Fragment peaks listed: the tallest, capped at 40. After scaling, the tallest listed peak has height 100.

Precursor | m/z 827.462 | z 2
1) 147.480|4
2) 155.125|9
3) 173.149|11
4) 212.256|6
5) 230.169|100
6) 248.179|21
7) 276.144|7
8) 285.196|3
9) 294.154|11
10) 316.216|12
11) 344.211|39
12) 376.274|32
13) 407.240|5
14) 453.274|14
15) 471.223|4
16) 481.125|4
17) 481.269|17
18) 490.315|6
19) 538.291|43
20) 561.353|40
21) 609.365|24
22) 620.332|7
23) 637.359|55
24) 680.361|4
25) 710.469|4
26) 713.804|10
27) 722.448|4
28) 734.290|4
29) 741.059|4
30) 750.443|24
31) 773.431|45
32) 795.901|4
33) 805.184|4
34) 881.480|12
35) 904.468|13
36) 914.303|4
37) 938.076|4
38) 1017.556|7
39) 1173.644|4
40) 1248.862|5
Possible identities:
1. (+229.16)-NHGVIMPDANK(+229.16) (99%)
Modified residues: a TMT 6/10/11-plex tag on the N-terminus and a TMT 6/10/11-plex tag on K11; Bonds covered: 9 of 10; Residues whose order the peaks leave open: P7-D8
Fragment assignments: 230.17 is tag ion, 294.15 is int(HGV), 316.22 is a1, 344.21 is b1, 376.27 is y1, 407.24 is int(HGVI), 453.27 is a2, 481.27 is b2, 490.32 is y2, 538.29 is b3, 561.35 is y3, 609.37 is a4, 620.33 is b4-NH3, 637.36 is b4, 722.45 is a5, 750.44 is b5, 773.43 is y5, 881.48 is b6, 904.47 is y6, 1017.56 is y7, 1173.64 is y9

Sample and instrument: Sample details: organism: Eulimnogammarus verrucosus; material: whole body; setting: lake littoral, field collected. Enzyme: trypsin. Data were collected on Q Exactive HF. Processing: isotope clusters collapsed and converted to charge 1; other peaks left as measured.